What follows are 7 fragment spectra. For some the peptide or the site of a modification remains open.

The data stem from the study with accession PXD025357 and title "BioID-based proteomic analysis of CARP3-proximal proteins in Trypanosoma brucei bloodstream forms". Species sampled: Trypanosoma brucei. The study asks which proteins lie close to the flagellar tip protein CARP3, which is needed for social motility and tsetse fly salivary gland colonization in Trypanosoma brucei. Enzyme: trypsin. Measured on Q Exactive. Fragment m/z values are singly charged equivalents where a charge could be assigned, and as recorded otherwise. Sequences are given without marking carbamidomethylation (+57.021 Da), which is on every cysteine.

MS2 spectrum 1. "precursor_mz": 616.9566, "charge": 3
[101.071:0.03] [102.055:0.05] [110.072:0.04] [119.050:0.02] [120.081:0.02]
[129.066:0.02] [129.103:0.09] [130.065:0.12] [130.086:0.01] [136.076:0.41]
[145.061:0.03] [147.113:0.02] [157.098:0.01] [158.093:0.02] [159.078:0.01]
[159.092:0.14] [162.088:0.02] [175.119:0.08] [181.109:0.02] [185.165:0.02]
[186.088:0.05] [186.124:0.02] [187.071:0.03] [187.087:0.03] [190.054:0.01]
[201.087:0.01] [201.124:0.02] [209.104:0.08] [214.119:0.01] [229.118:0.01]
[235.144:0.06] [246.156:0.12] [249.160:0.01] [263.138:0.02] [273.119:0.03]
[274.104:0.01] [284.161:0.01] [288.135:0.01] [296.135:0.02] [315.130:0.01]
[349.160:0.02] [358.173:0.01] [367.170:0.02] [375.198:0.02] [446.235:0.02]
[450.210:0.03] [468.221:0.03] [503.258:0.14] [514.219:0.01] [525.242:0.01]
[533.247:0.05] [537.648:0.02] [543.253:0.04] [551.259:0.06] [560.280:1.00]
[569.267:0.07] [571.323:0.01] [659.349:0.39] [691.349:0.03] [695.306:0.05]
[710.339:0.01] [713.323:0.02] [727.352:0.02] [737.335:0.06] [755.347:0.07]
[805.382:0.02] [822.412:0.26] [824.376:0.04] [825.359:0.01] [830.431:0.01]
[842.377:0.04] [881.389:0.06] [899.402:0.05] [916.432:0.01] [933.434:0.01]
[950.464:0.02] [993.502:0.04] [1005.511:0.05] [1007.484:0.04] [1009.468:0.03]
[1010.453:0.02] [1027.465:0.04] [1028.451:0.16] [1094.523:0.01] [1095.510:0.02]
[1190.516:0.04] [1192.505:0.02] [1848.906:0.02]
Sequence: EIATLMGDLSEDNVEGR
Certainty: very weak
Next best: none in contention
Annotation:
b6 659.349
y1 175.119
a1 102.055
y11 1190.516
y1-NH3 158.093

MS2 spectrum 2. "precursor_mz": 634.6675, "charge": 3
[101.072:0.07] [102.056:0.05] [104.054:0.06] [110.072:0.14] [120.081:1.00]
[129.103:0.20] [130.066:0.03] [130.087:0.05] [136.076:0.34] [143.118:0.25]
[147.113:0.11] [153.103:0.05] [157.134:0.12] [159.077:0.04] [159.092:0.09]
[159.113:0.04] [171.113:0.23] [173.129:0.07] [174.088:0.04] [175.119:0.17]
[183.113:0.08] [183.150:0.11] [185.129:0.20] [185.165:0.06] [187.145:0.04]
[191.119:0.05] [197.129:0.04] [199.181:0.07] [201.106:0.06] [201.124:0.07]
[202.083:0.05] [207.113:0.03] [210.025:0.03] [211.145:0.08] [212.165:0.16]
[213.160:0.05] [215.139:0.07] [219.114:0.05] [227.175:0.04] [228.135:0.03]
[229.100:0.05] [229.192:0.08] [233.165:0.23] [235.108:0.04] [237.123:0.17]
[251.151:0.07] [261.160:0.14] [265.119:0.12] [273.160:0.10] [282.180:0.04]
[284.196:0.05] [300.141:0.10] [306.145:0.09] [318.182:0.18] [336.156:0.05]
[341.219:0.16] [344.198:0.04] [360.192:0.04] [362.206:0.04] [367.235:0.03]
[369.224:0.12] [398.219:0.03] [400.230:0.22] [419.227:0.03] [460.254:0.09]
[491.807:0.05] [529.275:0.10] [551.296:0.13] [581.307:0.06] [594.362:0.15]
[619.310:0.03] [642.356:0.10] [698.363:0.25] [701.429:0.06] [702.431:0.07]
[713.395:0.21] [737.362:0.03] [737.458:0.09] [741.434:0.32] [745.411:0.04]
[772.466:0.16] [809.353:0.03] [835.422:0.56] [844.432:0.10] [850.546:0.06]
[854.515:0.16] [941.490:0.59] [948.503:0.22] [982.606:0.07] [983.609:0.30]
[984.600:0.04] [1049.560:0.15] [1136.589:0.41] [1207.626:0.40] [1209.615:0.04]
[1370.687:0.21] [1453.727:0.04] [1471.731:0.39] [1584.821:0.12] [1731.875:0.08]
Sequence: VAFITYASTLHFYNVR
Certainty: very strong
Next best: none in contention
Annotation:
imm. F 120.081
y6 835.422
y9 1136.589
y10 1207.626
y12 1471.731
imm. Y 136.076
a2 143.118
y5 698.363
internal FI-CO 233.165
b2 171.113
y7 948.503
y11 1370.687
b3 318.182
internal TY-CO 237.123
y1 175.119
y8 1049.560
imm. H 110.072
internal FI 261.160
y4 551.296
internal TY 265.119
y13 1584.821
y14 1731.875
internal LH 251.151
internal IT 215.139
internal AF 219.114
b2-H2O 153.103
internal TYA 336.156
internal AF-CO 191.119
internal YA 235.108
internal IT-H2O 197.129
internal FIT 362.206
y12-H2O 1453.727
internal IT-CO 187.145
internal FIT-H2O 344.198
internal AS 159.077
internal LHF 398.219
internal YA-CO 207.113

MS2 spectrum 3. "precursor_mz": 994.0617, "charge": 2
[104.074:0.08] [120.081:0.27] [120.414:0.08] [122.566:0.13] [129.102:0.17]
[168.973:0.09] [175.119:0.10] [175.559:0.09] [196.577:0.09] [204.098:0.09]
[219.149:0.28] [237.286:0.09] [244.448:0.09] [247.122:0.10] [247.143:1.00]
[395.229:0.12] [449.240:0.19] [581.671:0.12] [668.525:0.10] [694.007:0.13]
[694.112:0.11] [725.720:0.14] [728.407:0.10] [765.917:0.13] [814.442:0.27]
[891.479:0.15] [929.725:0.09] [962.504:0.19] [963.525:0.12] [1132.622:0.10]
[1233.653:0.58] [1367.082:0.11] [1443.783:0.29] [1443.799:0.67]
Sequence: VFLPSPITGIATLLDSASGK
Certainty: strong
Next best: none in contention
Annotation:
b2 247.143
y15 1443.799
y13 1233.653
a2 219.149
y17^2+ 814.442
imm. F 120.081
y5 449.240
y10 962.504
y1-H2O 129.102
y9 891.479
y16^2+ 765.917
internal LPSP 395.229
y12 1132.622

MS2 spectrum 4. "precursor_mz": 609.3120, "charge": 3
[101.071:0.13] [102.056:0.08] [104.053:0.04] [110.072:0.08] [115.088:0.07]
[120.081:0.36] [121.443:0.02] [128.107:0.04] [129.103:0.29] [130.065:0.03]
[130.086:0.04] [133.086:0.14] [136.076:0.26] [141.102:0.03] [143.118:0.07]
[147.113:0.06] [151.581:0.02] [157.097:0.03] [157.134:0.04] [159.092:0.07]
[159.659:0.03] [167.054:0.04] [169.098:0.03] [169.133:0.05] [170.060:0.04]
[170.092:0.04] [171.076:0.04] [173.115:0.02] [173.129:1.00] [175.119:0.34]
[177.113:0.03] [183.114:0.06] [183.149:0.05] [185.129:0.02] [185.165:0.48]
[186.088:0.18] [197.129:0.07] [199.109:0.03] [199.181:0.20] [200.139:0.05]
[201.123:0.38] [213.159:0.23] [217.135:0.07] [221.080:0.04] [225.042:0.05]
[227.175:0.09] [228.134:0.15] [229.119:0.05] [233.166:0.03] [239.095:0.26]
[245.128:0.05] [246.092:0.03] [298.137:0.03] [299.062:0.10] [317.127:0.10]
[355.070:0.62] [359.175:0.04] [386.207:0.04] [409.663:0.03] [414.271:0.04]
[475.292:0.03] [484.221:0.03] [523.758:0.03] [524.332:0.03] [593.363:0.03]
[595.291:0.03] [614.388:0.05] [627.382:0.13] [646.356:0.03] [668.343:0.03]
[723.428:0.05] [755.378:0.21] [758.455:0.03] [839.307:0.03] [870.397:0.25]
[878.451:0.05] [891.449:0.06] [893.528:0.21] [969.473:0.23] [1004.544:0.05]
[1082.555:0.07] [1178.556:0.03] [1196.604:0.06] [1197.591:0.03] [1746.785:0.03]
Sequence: TVANMLNLVDSGIHADR
Certainty: very strong
Next best: none in contention
Annotation:
a2 173.129
b2 201.123
y1 175.119
y8 870.397
y9 969.473
y7 755.378
internal ANM 317.127
imm. H 110.072
y10 1082.555
y11 1196.604
b2-H2O 183.114
b4 386.207
imm. M 104.053
internal NML 359.175
b12-H2O 1197.591
y6 668.343

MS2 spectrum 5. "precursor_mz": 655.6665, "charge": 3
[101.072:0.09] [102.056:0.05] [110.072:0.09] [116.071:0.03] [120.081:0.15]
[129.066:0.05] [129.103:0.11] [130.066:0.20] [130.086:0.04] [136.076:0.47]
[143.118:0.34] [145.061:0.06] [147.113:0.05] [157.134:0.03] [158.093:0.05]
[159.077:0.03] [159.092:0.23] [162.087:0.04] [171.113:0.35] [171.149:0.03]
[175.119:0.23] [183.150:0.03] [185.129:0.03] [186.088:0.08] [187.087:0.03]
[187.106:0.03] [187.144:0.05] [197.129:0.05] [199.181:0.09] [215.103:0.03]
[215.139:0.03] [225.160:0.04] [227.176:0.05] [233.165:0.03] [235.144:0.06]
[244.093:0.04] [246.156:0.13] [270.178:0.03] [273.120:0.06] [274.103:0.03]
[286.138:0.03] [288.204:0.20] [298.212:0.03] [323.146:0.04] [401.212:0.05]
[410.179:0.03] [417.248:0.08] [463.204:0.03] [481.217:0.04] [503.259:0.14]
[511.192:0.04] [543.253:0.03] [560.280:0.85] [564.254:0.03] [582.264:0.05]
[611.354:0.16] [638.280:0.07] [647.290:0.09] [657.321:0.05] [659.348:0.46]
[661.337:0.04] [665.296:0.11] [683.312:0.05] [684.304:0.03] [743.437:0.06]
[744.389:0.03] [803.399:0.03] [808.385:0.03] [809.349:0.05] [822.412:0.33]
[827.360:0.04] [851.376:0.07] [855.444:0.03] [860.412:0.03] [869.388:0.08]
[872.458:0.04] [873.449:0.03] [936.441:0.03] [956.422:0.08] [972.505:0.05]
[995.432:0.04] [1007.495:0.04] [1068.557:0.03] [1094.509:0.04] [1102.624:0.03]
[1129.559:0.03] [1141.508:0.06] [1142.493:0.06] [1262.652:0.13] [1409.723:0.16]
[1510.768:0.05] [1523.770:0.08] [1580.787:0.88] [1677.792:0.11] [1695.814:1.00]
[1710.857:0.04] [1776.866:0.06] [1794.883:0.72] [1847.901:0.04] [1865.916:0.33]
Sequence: VAVDGNFCLTSLRDELR
Certainty: very strong
Next best: none in contention
Annotation:
y14 1695.814
y13 1580.787
y15 1794.883
b2 171.113
a2 143.118
y16 1865.916
y1 175.119
y2 288.204
y11 1409.723
imm. F 120.081
y10 1262.652
b15 1677.792
y12 1523.770
y3 417.248
y15-H2O 1776.866
internal LT-CO 187.144
y8-NH3 972.505
imm. E 102.056
y1-NH3 158.093
internal LT-H2O 197.129
y16-H2O 1847.901
internal LT 215.139
internal VD 215.103
b3 270.178
y9 1102.624
internal VD-CO 187.106
internal AVD 286.138

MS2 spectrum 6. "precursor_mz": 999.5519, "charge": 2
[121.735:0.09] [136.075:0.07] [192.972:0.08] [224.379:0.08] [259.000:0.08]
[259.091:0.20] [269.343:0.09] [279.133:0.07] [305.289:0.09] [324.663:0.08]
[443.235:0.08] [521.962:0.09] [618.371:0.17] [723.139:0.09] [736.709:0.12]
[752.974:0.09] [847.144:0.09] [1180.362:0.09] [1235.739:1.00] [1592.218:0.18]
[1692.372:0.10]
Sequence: EEYILDPPLATLQGLAVR
Certainty: weak
Next best: none in contention
Annotation:
y12 1235.739
b2 259.091
y12^2+ 618.371
imm. Y 136.075

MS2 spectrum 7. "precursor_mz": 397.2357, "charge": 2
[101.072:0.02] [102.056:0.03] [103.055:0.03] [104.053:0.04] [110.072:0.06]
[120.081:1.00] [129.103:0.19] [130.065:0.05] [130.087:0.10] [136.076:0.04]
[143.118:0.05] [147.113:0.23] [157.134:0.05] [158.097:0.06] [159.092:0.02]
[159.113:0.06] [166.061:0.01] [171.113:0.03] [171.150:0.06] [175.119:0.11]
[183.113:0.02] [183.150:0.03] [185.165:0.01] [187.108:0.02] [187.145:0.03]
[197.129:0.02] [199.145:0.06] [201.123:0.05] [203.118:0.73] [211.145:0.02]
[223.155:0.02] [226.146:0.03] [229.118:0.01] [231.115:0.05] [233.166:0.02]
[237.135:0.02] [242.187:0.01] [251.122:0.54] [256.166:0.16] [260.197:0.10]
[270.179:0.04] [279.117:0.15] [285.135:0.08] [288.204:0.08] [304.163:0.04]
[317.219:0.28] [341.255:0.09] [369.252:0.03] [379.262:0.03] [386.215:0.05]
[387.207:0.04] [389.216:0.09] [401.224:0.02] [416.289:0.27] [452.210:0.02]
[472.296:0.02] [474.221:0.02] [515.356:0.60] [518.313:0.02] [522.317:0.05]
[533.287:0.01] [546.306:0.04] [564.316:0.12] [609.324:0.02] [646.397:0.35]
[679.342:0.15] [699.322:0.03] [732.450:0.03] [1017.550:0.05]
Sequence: FMVVGLK
Certainty: very strong
Next best: none in contention
Annotation:
imm. F 120.081
y5 515.356
a2 251.122
y6 646.397
y3 317.219
y4 416.289
y1 147.113
y1-H2O 129.103
internal VVG 256.166
b2 279.117
y2 260.197
y1-NH3 130.087
internal VV-CO 171.150
internal VV 199.145
internal GL-CO 143.118
internal MV 231.115
internal MVVG 387.207
imm. M 104.053
internal GL 171.113
internal VVGL 369.252
y2-H2O 242.187